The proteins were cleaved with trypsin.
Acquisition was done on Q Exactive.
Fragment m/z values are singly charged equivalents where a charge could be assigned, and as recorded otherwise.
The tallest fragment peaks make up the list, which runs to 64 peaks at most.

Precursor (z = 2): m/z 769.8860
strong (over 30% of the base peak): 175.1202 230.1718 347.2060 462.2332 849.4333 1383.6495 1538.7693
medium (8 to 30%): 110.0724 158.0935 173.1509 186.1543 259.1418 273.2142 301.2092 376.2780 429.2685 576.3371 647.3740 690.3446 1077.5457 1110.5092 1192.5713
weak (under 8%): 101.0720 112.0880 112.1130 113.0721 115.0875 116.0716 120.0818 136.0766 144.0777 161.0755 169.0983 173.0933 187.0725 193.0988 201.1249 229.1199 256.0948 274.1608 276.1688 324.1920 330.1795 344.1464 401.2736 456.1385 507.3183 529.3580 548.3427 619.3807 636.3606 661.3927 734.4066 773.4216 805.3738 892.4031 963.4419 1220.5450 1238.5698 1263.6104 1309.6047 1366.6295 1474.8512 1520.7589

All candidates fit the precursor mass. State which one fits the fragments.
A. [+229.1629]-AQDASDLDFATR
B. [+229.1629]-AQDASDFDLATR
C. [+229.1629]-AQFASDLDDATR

C ([+229.1629]-AQFASDLDDATR). The b and y ion matches total 9 for A, 9 for B and 19 for C.

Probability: 99%
Assigned peaks: 1538.77 = p | 230.17 = cleaved tag | 347.21 = y3 | 175.12 = y1 | 462.23 = y4 | 849.43 = b6 | 690.34 = y6 | 301.21 = b1 | 429.27 = b2 | 1192.57 = b9 | 576.34 = b3 | 273.21 = a1 | 647.37 = b4 | 1077.55 = b8 | 158.09 = y1-NH3 | 1110.51 = y10 | 259.14 = y2-NH3 | 548.34 = a3 | 963.44 = y9 | 120.08 = imm(F) | 112.09 = imm(R-NH3) | 401.27 = a2 | 734.41 = b5 | 1238.57 = y11 | 892.40 = y8 | 173.09 = internal-AT | 101.07 = imm(Q) | 344.15 = internal-DLD | 805.37 = y7 | 276.17 = y2 | 1263.61 = b10 | 201.12 = internal-DL-CO | 330.18 = y3-NH3 | 229.12 = internal-DL | 187.07 = internal-DA | 619.38 = a4